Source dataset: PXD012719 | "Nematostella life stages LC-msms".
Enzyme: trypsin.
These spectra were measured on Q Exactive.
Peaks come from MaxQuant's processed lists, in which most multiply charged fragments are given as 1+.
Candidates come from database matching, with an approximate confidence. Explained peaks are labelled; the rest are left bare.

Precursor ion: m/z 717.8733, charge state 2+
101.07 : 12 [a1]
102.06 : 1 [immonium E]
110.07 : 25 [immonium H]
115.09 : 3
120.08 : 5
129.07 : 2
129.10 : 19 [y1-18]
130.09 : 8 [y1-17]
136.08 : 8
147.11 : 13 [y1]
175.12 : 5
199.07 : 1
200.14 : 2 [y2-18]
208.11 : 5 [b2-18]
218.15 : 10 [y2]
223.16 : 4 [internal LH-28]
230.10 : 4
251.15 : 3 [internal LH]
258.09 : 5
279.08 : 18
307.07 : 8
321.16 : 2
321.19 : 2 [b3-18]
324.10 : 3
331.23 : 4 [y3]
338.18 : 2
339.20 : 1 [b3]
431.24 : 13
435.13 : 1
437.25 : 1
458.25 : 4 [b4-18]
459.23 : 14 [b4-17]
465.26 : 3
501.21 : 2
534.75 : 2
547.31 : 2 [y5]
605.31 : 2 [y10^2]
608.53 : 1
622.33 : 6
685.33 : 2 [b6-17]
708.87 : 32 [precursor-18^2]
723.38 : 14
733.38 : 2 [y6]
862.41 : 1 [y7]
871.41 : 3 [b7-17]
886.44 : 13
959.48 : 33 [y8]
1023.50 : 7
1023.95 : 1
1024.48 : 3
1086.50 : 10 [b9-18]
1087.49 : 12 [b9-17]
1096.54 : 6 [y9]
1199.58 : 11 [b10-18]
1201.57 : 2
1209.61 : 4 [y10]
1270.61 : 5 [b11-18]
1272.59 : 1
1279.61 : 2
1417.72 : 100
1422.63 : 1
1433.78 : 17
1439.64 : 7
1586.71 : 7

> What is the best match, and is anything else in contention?
#1 QPLHPEWSELAK - 99%

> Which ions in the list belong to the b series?
b3.